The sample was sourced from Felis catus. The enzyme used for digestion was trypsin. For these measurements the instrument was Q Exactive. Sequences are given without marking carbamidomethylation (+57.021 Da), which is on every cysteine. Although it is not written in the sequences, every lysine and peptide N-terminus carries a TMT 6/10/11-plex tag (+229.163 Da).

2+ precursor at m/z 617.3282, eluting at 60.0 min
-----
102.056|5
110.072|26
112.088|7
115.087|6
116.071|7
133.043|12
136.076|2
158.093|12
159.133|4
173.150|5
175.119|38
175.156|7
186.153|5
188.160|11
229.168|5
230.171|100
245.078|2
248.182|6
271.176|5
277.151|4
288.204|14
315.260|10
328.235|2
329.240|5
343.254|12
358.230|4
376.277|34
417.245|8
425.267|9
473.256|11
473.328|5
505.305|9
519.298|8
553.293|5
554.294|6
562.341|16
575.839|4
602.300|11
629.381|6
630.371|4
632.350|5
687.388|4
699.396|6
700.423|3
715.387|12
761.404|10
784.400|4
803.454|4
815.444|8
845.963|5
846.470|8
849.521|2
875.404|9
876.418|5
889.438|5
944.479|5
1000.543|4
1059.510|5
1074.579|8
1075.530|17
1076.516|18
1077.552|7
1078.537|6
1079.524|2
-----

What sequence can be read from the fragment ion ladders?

Precursor m/z 617.3282 at 2+ works out to 1232.642 Da neutral mass.

y series (read from the C-terminus; start 19.018, water plus a proton):
y1 175.119: +156.101 = R
y? 632.350: +457.231 = an unassigned stretch
y? 761.404: +129.054 = E
y? 876.418: +115.014 = D
Delta (MH+ - last y): 357.23 = Q with the terminal +229.16

In the b series, reading runs from the N-terminus and begins at a proton (1.007):
b1 358.230: +357.223 = Q with the terminal +229.16
b2 473.256: +115.026 = D
b3 602.300: +129.044 = E
b4 715.387: +113.087 = L/I
b5 875.404: +160.017 = C(+57.02)
Last b -> MH+ - H2O (whole peptide): 340.23 = an unassigned stretch

b 875.404 plus y 175.119 differs from the neutral mass plus two protons by 184.13 = possibly A + L/I (order not shown)

What the steps support is QDELC<184.13>R; they leave the rest open. Mass does not tell L from I, so L stands for either.

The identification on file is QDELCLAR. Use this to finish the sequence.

Gap 184.13 -> LA (184.121)
Peptide mass: 1232.639 Da (calculated).

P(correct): 0.95
Alternative assignments: QDELCALR (confidence 0.05)
Ion assignments, assuming the first: 102.06 [imm E]; 112.09 [imm R-NH3]; 133.04 [imm C(cam)]; 158.09 [y(1)-NH3]; 175.12 [y(1)]; 230.17 [whole tag]; 358.23 [b(1)]; 473.26 [b(2)]; 602.30 [b(3)]; 632.35 [y(5)]; 687.39 [a(4)]; 715.39 [b(4)]; 761.40 [y(6)]; 875.40 [b(5)]; 876.42 [y(7)]
Apparently also in the isolation window: ITANADELR [z=2] - 288.20 [y(2)]; 417.25 [y(3)]; 629.38 [b(4)]; 700.42 [b(5)]; 815.44 [b(6)]; 889.44 [y(8)]